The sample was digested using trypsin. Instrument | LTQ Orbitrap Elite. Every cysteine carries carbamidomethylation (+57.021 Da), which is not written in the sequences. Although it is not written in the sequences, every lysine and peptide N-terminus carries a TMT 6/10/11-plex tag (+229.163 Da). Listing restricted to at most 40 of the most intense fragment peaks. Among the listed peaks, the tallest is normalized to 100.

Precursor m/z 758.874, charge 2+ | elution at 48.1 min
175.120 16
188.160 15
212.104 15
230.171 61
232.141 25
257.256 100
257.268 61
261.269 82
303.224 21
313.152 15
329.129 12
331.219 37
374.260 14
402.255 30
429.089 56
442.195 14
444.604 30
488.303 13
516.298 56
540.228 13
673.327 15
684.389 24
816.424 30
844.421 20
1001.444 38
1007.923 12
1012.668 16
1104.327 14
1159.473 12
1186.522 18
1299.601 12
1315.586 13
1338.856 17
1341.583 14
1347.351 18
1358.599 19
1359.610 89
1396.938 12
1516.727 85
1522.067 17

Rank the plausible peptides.
TANPACPNTEGR - 0.99

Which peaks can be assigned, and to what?
175.120 → y1
232.141 → y2
673.327 → y6
1001.444 → y9
1186.522 → y11
331.219 → b1
402.255 → b2
516.298 → b3
684.389 → b5
844.421 → b6
303.224 → a1
374.260 → a2
488.303 → a3
816.424 → a6
313.152 → PNT internal
329.129 → PAC internal
442.195 → PNTE internal
540.228 → PACPN internal
230.171 → tag ion